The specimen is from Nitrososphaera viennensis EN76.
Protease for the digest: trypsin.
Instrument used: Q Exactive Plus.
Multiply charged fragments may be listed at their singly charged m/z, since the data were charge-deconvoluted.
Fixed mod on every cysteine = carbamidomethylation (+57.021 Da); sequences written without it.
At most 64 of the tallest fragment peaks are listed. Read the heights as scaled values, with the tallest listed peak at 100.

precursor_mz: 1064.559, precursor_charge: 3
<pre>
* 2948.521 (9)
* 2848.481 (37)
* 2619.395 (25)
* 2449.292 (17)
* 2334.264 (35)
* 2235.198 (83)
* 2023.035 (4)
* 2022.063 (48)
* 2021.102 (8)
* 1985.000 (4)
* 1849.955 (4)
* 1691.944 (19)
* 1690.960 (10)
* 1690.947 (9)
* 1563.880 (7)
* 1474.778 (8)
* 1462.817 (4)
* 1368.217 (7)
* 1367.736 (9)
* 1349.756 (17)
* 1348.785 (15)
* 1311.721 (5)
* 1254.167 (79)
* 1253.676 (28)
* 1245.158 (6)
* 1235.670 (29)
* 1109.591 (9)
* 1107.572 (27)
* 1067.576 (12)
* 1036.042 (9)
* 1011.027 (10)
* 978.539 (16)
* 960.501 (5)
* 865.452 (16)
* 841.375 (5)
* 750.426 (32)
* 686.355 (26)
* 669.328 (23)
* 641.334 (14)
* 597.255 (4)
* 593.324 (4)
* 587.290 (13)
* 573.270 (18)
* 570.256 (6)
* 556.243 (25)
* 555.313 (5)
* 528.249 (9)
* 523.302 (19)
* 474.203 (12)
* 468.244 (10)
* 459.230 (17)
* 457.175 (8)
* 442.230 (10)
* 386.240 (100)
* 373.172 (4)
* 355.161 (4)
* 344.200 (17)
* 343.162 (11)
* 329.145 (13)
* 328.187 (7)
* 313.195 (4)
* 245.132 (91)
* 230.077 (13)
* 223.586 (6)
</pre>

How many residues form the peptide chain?
30 residues in total.

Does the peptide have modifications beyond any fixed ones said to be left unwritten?
The answer is no.

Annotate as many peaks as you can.
386.240 is y4 | 523.302 is y5 +H | 750.426 is y7 +VQ | 865.452 is y8 +D | 978.539 is y9 +I | 1107.572 is y10 +E | 1235.670 is y11 +K | 1690.947 is y16 | 960.501 is y18^2 +ND | 1011.027 is y19^2 +T | 1067.576 is y20^2 +I | 2235.198 is y21 +T | 2334.264 is y22 +V | 2449.292 is y23 +D | 2619.395 is y25 +LG | 2848.481 is y27 +DN | 245.132 is b2 +ML | 344.200 is b3 +V | 459.230 is b4 +D | 573.270 is b5 +N | 686.355 is b6 +L | 1109.591 is y21-17^2 | 1245.158 is y24-17^2 | 556.243 is b5-17 | 669.328 is b6-17 | 841.375 is b8-17 | 230.077 is internal DN | 328.187 is internal LVD | 329.145 is internal VDN | 343.162 is internal DNL | 373.172 is internal GDVT | 442.230 is internal LVDN

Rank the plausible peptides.
MLVDNLGDVTITNDGATILKEIDVQHPAAK, probability 99%

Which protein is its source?
Archaeal thermosome (ths5, A0A060HJE7), residues 55 to 84.

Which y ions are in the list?
y4, y5, y7, y8, y9, y10, y11, y16, y18, y19, y20, y21, y22, y23, y25 and y27.

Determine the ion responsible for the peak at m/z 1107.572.
m/z 1107.572 is labelled y10, which refers to the last 10 residues (EIDVQHPAAK), charge 1+.